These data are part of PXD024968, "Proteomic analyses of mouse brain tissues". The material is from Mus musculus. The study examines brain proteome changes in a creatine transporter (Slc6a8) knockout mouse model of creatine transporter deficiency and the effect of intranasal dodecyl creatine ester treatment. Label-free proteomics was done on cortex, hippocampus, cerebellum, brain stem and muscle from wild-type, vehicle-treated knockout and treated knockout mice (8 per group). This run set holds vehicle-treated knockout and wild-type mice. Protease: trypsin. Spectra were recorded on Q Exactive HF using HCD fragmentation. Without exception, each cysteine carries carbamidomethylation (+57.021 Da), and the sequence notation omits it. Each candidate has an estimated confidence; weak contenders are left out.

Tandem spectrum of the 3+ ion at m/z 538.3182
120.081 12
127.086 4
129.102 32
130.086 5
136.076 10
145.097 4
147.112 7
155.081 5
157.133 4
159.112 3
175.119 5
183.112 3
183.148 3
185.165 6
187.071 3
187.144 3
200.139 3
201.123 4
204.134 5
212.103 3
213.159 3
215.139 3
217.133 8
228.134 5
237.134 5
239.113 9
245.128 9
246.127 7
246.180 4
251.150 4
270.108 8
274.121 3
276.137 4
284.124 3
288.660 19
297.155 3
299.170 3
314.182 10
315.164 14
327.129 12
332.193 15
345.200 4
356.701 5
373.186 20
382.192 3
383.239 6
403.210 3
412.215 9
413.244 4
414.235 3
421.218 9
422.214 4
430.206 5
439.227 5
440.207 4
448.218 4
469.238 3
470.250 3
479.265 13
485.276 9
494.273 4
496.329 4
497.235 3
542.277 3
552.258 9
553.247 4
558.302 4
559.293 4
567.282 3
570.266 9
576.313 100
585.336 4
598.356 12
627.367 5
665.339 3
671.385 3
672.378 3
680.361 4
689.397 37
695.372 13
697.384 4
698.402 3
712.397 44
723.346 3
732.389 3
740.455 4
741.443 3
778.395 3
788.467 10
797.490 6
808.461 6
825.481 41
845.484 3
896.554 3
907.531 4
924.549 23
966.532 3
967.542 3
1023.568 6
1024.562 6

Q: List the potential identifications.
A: KVGEALNLVIPFQGK
Est. probability: 99%

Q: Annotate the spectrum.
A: 147.112 y1, 204.134 y2, 332.193 y3, 479.265 y4, 576.313 y5, 288.660 y5++, 689.397 y6, 345.200 y6++, 788.467 y7, 414.235 b4, 485.276 b5, 598.356 b6, 712.397 b7, 356.701 b7++, 825.481 b8, 413.244 b8++, 924.549 b9, 129.102 y1-H2O, 130.086 y1-NH3, 314.182 y3-H2O, 315.164 y3-NH3, 695.372 b7-NH3, 808.461 b8-NH3, 907.531 b9-NH3, 797.490 a8, 896.554 a9, 185.165 internal LV-CO, 187.071 internal GE, 200.139 internal LN-CO, 213.159 internal LV, 217.133 internal PF-CO, 228.134 internal LN, 245.128 internal PF, 299.170 internal ALN, 373.186 internal PFQ, 430.206 internal PFQG, 120.081 immonium F

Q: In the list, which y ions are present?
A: y1, y2, y3, y4, y5, y6 and y7.

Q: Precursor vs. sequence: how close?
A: The calculated m/z is 538.3189, so the error is -1.3 ppm.

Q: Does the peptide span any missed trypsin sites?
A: No cut occurred after K1, so the count is 1.

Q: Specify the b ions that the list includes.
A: b4, b5, b6, b7, b8 and b9.